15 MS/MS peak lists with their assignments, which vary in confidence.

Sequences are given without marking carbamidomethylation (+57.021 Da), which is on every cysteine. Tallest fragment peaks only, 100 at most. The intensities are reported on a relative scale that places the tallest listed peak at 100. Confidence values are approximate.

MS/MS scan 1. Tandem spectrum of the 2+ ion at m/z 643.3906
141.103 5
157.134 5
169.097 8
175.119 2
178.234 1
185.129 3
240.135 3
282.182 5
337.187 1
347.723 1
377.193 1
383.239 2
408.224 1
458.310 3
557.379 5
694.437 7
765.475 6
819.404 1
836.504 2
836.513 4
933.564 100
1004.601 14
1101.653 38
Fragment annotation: 175.119 is y1 +R, 458.310 is y4 +ALV, 557.379 is y5 +V, 694.437 is y6 +H, 347.723 is y6²⁺, 765.475 is y7 +A, 383.239 is y7²⁺, 836.513 is y8 +A, 933.564 is y9 +P, 1004.601 is y10 +A, 1101.653 is y11 +P, 185.129 is b2 +AL, 282.182 is b3 +P, 157.134 is a2, 141.103 is PA-CO internal, 169.097 is PA internal, 240.135 is APA internal, 337.187 is PAPA internal, 377.193 is PAAH internal, 408.224 is PAPAA internal
First choice: ALPAPAAHVALVR
Confidence: firm
Modified residues: none; Bonds covered: 9 of 12; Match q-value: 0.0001; Protein: Fatty acid synthase (LOC113498344, A0A7E5W0P0); Location: 787-799; Neutral mass: 1284.767 Da

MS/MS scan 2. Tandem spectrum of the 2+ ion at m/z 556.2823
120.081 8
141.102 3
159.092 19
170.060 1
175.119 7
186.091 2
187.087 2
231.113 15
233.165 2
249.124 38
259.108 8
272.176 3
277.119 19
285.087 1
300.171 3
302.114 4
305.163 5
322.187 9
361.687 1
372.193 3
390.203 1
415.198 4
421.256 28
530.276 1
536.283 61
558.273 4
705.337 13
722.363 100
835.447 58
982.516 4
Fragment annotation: 175.119 is y1 +R, 322.187 is y2 +F, 421.256 is y3 +V, 536.283 is y4 +D, 722.363 is y5 +W, 361.687 is y5²⁺, 835.447 is y6 +L, 982.516 is y7 +F, 277.119 is b2 +EF, 390.203 is b3 +L, 305.163 is y2-NH3, 705.337 is y5-NH3, 259.108 is b2-H2O, 372.193 is b3-H2O, 558.273 is b4-H2O, 249.124 is a2, 272.176 is LW-CO internal, 300.171 is LW internal, 302.114 is WD internal, 415.198 is LWD internal, 120.081 is immonium F, 159.092 is immonium W
First choice: EFLWDVFR
Confidence: firm
Modified residues: none; Bonds covered: 7 of 7; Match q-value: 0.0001; Neutral mass: 1110.550 Da

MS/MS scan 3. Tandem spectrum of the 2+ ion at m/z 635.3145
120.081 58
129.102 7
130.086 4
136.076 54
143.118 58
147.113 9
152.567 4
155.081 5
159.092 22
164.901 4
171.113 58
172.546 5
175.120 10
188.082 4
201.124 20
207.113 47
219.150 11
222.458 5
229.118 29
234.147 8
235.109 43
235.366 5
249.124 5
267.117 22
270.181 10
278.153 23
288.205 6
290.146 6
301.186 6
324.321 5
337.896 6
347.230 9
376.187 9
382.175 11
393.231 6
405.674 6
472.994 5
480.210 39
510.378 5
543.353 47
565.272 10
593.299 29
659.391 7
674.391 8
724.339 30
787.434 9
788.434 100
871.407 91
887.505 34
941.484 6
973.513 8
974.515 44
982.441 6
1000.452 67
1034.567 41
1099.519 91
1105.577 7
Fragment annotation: 147.113 is y1 +K, 278.153 is y2 +M, 480.210 is y4 +SD, 593.299 is y5 +I, 724.339 is y6 +M, 871.407 is y7 +F, 1000.452 is y8 +E, 1099.519 is y9 +V, 171.113 is b2 +AV, 270.181 is b3 +V, 129.102 is y1-H2O, 130.086 is y1-NH3, 982.441 is y8-H2O, 143.118 is a2, 201.124 is IS internal, 229.118 is VE internal, 376.187 is VEF internal, 120.081 is immonium F
First choice: AVVEFMISDMK
Confidence: firm
Modified residues: none; Bonds covered: 8 of 10; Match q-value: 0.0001; Neutral mass: 1268.614 Da

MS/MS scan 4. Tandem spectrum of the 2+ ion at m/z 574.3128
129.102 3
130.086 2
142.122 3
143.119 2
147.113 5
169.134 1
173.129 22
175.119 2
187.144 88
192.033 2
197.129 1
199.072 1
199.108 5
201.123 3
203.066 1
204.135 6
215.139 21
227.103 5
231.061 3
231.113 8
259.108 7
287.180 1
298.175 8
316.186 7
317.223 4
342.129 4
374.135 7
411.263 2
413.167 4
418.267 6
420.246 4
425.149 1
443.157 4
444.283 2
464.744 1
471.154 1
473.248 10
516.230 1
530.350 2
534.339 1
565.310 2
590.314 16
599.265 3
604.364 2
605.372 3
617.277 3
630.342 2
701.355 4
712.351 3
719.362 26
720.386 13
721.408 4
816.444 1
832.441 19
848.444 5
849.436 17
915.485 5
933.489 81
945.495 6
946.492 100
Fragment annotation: 147.113 is y1 +K, 204.135 is y2 +G, 317.223 is y3 +L, 418.267 is y4 +T, 590.314 is y6 +GD, 719.362 is y7 +E, 832.441 is y8 +L, 933.489 is y9 +T, 215.139 is b2 +TI, 316.186 is b3 +T, 129.102 is y1-H2O, 130.086 is y1-NH3, 915.485 is y9-H2O, 197.129 is b2-H2O, 298.175 is b3-H2O, 411.263 is b4-H2O, 712.351 is b7-H2O, 187.144 is a2, 565.310 is prec-H2O²⁺
First choice: TITLEGDTLGK
Confidence: firm
Modified residues: none; Bonds covered: 8 of 10; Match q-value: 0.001; Protein: Uncharacterized protein LOC113503217 isoform X1 (LOC113503217, A0A7E5WJJ8); Location: 2-12; Neutral mass: 1146.611 Da

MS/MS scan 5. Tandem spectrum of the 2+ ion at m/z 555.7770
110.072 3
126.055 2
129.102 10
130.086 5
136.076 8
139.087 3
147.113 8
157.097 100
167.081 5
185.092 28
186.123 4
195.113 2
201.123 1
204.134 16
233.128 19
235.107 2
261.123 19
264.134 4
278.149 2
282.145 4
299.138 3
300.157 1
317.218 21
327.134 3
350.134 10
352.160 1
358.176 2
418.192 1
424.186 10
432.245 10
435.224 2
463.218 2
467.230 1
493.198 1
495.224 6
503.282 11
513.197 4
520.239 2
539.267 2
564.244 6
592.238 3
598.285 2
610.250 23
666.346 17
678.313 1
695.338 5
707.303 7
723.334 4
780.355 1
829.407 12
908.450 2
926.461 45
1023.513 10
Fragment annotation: 147.113 is y1 +K, 204.134 is y2 +G, 317.218 is y3 +L, 432.245 is y4 +D, 503.282 is y5 +A, 666.346 is y6 +Y, 829.407 is y7 +Y, 926.461 is y8 +P, 1023.513 is y9 +P, 185.092 is b2 +SP, 282.145 is b3 +P, 129.102 is y1-H2O, 130.086 is y1-NH3, 186.123 is y2-H2O, 908.450 is y8-H2O, 167.081 is b2-H2O, 264.134 is b3-H2O, 157.097 is a2, 195.113 is PP internal, 233.128 is PY-CO internal, 235.107 is YA internal, 261.123 is PY internal, 299.138 is YY-CO internal, 300.157 is ADL internal, 327.134 is YY internal, 350.134 is YAD internal, 358.176 is PPY internal, 424.186 is PYY internal, 463.218 is YADL internal, 495.224 is PYYA internal, 513.197 is YYAD internal, 610.250 is PYYAD internal, 707.303 is PPYYAD internal, 723.334 is PYYADL internal, 136.076 is immonium Y
First choice: SPPYYADLGK
Confidence: firm
Modified residues: none; Bonds covered: 9 of 9; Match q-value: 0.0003; Neutral mass: 1109.539 Da

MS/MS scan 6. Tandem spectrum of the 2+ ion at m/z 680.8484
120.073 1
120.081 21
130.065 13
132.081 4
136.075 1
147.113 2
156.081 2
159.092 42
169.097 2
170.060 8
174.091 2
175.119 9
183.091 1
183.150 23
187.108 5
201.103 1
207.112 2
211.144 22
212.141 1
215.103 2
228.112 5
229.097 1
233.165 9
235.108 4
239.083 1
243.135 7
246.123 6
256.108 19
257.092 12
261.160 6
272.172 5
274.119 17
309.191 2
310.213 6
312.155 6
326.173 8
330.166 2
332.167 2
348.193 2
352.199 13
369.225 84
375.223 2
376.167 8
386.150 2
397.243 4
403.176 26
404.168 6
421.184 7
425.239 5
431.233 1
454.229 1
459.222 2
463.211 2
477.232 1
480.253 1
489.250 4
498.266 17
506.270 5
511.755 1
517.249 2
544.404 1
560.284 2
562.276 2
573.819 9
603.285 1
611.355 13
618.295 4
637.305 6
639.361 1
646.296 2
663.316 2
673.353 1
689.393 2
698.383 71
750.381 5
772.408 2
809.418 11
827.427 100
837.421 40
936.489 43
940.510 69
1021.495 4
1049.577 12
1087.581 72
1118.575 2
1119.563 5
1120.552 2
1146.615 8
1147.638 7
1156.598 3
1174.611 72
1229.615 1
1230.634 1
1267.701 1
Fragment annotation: 175.119 is y1 +R, 272.172 is y2 +P, 369.225 is y3 +P, 498.266 is y4 +E, 611.355 is y5 +L, 698.383 is y6 +S, 827.427 is y7 +E, 940.510 is y8 +L, 1087.581 is y9 +F, 1174.611 is y10 +S, 274.119 is b2 +WS, 421.184 is b3 +F, 663.316 is b5 +LE, 352.199 is y3-NH3, 480.253 is y4-H2O, 809.418 is y7-H2O, 1156.598 is y10-H2O, 256.108 is b2-H2O, 403.176 is b3-H2O, 246.123 is a2, 207.112 is SF-CO internal, 233.165 is FL-CO internal, 235.108 is SF internal, 243.135 is LE internal, 261.160 is FL internal, 312.155 is LES-H2O internal, 330.166 is LES internal, 348.193 is SFL internal, 477.232 is SFLE internal, 120.081 is immonium F, 159.092 is immonium W
First choice: WSFLESLEPPR
Confidence: firm
Modified residues: none; Bonds covered: 10 of 10; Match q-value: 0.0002; Protein: Large ribosomal subunit protein mL45 (LOC113502049, A0A7E5WFN2); Location: 190-200; Neutral mass: 1359.682 Da

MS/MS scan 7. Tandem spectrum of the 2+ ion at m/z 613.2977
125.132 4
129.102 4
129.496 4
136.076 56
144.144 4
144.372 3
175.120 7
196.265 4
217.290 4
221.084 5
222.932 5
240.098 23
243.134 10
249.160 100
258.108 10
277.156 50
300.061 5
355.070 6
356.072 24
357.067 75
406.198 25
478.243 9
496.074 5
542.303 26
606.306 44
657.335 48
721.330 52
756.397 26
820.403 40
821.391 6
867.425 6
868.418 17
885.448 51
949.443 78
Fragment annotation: 175.120 is y1 +R, 478.243 is y4 +GM(+15.99)V, 606.306 is y6 +GA, 721.330 is y7 +D, 820.403 is y8 +V, 949.443 is y9 +E, 277.156 is b2 +YL, 406.198 is b3 +E, 542.303 is y6-CH4SO, 657.335 is y7-CH4SO, 756.397 is y8-CH4SO, 885.448 is y9-CH4SO, 249.160 is a2, 243.134 is LE internal, 136.076 is immonium Y
First choice: YLEVDGAGM(+15.99)VR
Confidence: firm
Modified residues: oxidation on M9; Bonds covered: 6 of 10; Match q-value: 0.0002; Protein: Uncharacterized protein LOC113501534 (LOC113501534, A0A7E5WCY4); Location: 73-83; Neutral mass: 1224.581 Da

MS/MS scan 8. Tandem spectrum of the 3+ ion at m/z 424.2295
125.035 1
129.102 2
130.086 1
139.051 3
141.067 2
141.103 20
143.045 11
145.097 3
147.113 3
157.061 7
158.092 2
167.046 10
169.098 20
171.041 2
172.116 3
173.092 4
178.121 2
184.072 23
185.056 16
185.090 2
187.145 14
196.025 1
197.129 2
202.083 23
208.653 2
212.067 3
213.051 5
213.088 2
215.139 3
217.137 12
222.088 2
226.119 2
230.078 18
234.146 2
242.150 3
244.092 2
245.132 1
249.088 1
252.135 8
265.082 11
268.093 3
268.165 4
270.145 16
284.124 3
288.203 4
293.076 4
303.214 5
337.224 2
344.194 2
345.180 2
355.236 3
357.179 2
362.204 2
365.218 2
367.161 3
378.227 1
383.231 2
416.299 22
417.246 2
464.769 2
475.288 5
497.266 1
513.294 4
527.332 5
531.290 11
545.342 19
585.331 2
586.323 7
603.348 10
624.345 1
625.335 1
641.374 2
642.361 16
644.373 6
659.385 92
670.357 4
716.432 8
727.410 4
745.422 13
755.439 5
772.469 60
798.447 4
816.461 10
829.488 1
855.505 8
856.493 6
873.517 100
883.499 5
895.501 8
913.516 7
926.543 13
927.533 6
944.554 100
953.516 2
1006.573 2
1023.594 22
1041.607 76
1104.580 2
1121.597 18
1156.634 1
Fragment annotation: 147.113 is y1 +K, 303.214 is y2 +R, 416.299 is y3 +L, 208.653 is y3²⁺, 545.342 is y4 +E, 659.385 is y5 +N, 772.469 is y6 +I, 873.517 is y7 +T, 944.554 is y8 +A, 1041.607 is y9 +P, 1156.634 is y10 +D, 230.078 is b2 +ND, 129.102 is y1-H2O, 130.086 is y1-NH3, 527.332 is y4-H2O, 641.374 is y5-H2O, 642.361 is y5-NH3, 755.439 is y6-NH3, 378.227 is y6-NH3²⁺, 855.505 is y7-H2O, 856.493 is y7-NH3, 926.543 is y8-H2O, 927.533 is y8-NH3, 1023.594 is y9-H2O, 212.067 is b2-H2O, 213.051 is b2-NH3, 202.083 is a2, 141.103 is PA-CO internal, 145.097 is AT-CO internal, 169.098 is PA internal, 173.092 is AT internal, 187.145 is TI-CO internal, 197.129 is TI-H2O internal, 213.088 is DP internal, 215.139 is TI internal, 244.092 is NE internal, 252.135 is PAT-H2O internal, 270.145 is PAT internal, 284.124 is DPA internal, 357.179 is INE internal, 383.231 is PATI internal
First choice: NDPATINELRK
Confidence: firm
Modified residues: none; Bonds covered: 10 of 10; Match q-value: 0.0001; Neutral mass: 1269.667 Da

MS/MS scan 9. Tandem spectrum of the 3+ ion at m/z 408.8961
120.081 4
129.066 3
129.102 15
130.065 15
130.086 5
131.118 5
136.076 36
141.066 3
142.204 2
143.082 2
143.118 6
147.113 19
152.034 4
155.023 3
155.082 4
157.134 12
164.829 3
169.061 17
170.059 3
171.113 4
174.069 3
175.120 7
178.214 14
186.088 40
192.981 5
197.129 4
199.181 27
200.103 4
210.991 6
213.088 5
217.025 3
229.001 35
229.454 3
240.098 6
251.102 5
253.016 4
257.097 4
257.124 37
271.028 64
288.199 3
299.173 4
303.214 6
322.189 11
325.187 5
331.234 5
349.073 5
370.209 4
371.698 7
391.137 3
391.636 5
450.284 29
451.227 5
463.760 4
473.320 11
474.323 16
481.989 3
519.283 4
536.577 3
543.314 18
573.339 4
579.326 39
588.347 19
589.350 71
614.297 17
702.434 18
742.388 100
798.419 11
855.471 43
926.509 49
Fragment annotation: 147.113 is y1 +K, 303.214 is y2 +R, 450.284 is y3 +F, 579.326 is y4 +E, 742.388 is y5 +Y, 371.698 is y5²⁺, 855.471 is y6 +L, 926.509 is y7 +A, 463.760 is y7²⁺, 171.113 is b2 +LG, 299.173 is b3 +Q, 370.209 is b4 +A, 129.102 is y1-H2O, 130.086 is y1-NH3, 143.118 is a2, 257.124 is GQA internal, 120.081 is immonium F, 136.076 is immonium Y
First choice: LGQALYEFRK
Confidence: firm
Modified residues: none; Bonds covered: 8 of 9; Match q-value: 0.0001; Neutral mass: 1223.666 Da

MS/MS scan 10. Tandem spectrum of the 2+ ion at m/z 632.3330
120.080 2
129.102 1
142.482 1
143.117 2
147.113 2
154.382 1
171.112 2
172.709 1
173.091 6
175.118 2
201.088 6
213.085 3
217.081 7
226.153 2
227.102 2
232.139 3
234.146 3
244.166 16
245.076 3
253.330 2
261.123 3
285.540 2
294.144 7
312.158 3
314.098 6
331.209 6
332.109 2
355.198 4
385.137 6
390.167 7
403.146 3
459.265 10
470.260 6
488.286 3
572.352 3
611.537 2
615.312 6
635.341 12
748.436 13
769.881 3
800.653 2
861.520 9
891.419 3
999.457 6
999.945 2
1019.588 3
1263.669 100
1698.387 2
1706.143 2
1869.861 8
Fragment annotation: 147.113 is y1 +K, 488.286 is y4 +VQN, 748.436 is y6 +LF, 861.520 is y7 +L, 1019.588 is y9 +SA, 245.076 is b2 +DE, 332.109 is b3 +S, 403.146 is b4 +A, 129.102 is y1-H2O, 314.098 is b3-H2O, 385.137 is b4-H2O, 217.081 is a2, 120.080 is immonium F
First choice: DESALLFVQNK
Confidence: firm
Modified residues: none; Bonds covered: 6 of 10; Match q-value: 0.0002; Neutral mass: 1262.651 Da

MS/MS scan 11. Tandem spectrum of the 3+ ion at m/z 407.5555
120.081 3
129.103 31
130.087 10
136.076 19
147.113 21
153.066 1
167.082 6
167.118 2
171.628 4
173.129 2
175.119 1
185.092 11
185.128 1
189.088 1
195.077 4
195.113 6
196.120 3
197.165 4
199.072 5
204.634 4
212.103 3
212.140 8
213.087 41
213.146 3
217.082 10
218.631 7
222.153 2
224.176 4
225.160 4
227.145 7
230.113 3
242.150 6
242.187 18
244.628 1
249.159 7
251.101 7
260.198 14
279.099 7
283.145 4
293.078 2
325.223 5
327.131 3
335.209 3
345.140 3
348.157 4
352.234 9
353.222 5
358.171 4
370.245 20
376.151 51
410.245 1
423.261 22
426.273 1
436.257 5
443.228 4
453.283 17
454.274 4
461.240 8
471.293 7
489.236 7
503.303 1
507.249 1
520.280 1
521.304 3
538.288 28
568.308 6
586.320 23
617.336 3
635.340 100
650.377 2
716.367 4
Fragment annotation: 147.113 is y1 +K, 260.198 is y2 +L, 423.261 is y3 +Y, 538.288 is y4 +D, 635.340 is y5 +P, 242.187 is b2 +KL, 370.245 is b3 +Q, 471.293 is b4 +T, 586.320 is b5 +D, 129.103 is y1-H2O, 130.087 is y1-NH3, 520.280 is y4-H2O, 617.336 is y5-H2O, 224.176 is b2-H2O, 225.160 is b2-NH3, 352.234 is b3-H2O, 353.222 is b3-NH3, 453.283 is b4-H2O, 227.145 is b4-H2O²⁺, 568.308 is b5-H2O, 185.092 is DP-CO internal, 189.088 is TD-CO internal, 199.072 is TD-H2O internal, 212.103 is QT-H2O internal, 213.087 is DP internal, 217.082 is TD internal, 230.113 is QT internal, 242.150 is LQ internal, 251.101 is DY-CO internal, 279.099 is DY internal, 327.131 is QTD-H2O internal, 345.140 is QTD internal, 376.151 is PDY internal, 489.236 is PDYL internal, 136.076 is immonium Y
First choice: KLQTDPDYLK
Confidence: firm
Modified residues: none; Bonds covered: 8 of 9; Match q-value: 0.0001; Protein: Uncharacterized protein LOC113498898 isoform X1 (LOC113498898, A0A7E5W2X2); Location: 237-246; Neutral mass: 1219.645 Da

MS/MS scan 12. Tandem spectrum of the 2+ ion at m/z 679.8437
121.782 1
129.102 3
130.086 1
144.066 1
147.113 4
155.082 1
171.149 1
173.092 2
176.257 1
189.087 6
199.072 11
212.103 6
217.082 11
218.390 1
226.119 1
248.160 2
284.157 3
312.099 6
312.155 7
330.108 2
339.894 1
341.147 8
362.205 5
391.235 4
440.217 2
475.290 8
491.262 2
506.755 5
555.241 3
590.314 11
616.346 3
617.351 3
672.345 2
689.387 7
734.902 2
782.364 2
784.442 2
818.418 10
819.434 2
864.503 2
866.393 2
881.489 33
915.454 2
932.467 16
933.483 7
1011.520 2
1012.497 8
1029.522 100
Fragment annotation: 147.113 is y1 +K, 248.160 is y2 +T, 362.205 is y3 +N, 475.290 is y4 +L, 590.314 is y5 +D, 689.387 is y6 +V, 818.418 is y7 +E, 932.467 is y8 +N, 1029.522 is y9 +P, 217.082 is b2 +DT, 129.102 is y1-H2O, 130.086 is y1-NH3, 915.454 is y8-NH3, 1011.520 is y9-H2O, 1012.497 is y9-NH3, 506.755 is y9-NH3²⁺, 199.072 is b2-H2O, 312.155 is b3-H2O, 866.393 is b8-H2O, 189.087 is a2, 212.103 is PN internal, 341.147 is PNE internal, 440.217 is PNEV internal, 555.241 is PNEVD internal
First choice: DTLPNEVDLNTK
Confidence: firm
Modified residues: none; Bonds covered: 10 of 11; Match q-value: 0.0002; Neutral mass: 1357.673 Da

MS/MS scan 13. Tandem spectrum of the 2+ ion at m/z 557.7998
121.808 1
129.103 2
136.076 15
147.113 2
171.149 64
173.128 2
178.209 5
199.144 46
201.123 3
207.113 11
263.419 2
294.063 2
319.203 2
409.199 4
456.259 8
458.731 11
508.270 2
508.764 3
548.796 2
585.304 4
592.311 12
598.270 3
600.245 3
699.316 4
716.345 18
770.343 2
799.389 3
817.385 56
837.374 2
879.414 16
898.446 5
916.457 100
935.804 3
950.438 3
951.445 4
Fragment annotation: 147.113 is y1 +K, 319.203 is y3 +TA, 456.259 is y4 +H, 585.304 is y5 +E, 716.345 is y6 +M, 817.385 is y7 +T, 409.199 is y7²⁺, 916.457 is y8 +V, 458.731 is y8²⁺, 508.270 is y9²⁺ +V, 199.144 is b2 +VV, 129.103 is y1-H2O, 201.123 is y2-NH3, 699.316 is y6-NH3, 799.389 is y7-H2O, 898.446 is y8-H2O, 171.149 is a2, 548.796 is prec-H2O²⁺
First choice: VVVTMEHTAK
Confidence: firm
Modified residues: none; Bonds covered: 8 of 9; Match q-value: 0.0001; Neutral mass: 1113.585 Da

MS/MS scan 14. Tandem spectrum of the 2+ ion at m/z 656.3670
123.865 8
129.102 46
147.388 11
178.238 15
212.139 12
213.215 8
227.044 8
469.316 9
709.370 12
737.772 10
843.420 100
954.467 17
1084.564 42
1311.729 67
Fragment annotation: 843.420 is y8, 1084.564 is y10 +IQ, 469.316 is b4, 129.102 is y1-H2O, 954.467 is y9-NH3, 1311.729 is prec
First choice: KVIQPANEVADK
Confidence: tentative
Neutral mass: 1310.719 Da

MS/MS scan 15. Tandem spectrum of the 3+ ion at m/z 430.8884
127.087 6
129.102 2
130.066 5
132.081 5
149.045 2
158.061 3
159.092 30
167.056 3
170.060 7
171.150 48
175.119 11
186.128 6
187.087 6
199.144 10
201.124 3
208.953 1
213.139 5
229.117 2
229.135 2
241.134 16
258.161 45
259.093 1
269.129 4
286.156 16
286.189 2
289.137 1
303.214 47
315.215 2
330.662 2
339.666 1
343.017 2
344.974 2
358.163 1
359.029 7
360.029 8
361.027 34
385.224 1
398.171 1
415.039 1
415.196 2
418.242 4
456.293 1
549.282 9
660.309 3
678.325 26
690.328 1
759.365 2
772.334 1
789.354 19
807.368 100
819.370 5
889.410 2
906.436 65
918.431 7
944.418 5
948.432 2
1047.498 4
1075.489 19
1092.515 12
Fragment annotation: 175.119 is y1 +R, 303.214 is y2 +K, 418.242 is y3 +D, 549.282 is y4 +M, 678.325 is y5 +E, 339.666 is y5²⁺, 807.368 is y6 +E, 906.436 is y7 +V, 1092.515 is y8 +W, 199.144 is b2 +VV, 385.224 is b3 +W, 286.189 is y2-NH3, 660.309 is y5-H2O, 330.662 is y5-H2O²⁺, 789.354 is y6-H2O, 889.410 is y7-NH3, 1075.489 is y8-NH3, 171.150 is a2, 201.124 is VE-CO internal, 229.117 is VE internal, 258.161 is VW-CO internal, 259.093 is EE internal, 286.156 is VW internal, 358.163 is VEE internal, 415.196 is WVE internal, 159.092 is immonium W
First choice: VVWVEEMDKR
Confidence: firm
Modified residues: none; Bonds covered: 8 of 9; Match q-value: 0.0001; Neutral mass: 1289.643 Da

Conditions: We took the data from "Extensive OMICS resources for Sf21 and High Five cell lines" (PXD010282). Species in the dataset: Spodoptera frugiperda and Trichoplusia ni. Digestion enzyme: trypsin. The software merged each recognised isotope cluster into one peak at charge 1.